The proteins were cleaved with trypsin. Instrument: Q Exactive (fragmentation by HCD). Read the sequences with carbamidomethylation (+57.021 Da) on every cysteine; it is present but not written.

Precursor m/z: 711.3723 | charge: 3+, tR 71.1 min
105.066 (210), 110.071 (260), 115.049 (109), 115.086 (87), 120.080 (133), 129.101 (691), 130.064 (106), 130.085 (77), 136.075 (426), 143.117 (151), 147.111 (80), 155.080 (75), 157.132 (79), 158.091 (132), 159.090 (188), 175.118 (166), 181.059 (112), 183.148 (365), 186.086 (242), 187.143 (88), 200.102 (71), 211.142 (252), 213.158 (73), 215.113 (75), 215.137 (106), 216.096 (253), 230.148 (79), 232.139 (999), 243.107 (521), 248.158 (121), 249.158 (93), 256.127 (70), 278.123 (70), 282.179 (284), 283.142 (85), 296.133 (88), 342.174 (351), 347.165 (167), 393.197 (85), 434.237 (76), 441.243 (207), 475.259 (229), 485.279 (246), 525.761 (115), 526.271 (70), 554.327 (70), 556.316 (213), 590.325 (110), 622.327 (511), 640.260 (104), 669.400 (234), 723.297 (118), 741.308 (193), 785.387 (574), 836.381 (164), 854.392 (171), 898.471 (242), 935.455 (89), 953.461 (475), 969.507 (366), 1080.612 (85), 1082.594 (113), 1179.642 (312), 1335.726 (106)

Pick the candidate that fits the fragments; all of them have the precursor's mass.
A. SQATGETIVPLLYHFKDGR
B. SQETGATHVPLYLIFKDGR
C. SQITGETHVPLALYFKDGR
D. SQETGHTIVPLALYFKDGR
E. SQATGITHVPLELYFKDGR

D: SQETGHTIVPLALYFKDGR. Ion matches (b and y): 6 for A, 6 for B, 16 for C, 18 for D and 9 for E.

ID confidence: 0.99
Labelled peaks:
mz,ion
110.07,imm H
120.08,imm F
136.08,imm Y
158.09,y1-NH3
175.12,y1
183.15,internal PL-CO
187.14,internal TI-CO
211.14,internal PL
213.16,internal IV
215.11,y2-NH3
215.14,internal TI
216.10,b2
232.14,y2
278.12,internal TGH-H2O
282.18,internal PLA
296.13,internal TGH
347.17,y3
393.20,y6++
475.26,y4
525.76,b10++
590.33,y10++
622.33,y5
640.26,b6
723.30,b7-H2O
741.31,b7
785.39,y6
836.38,b8-H2O
854.39,b8
898.47,y7
935.46,b9-H2O
953.46,b9
969.51,y8
1082.59,y9
1179.64,y10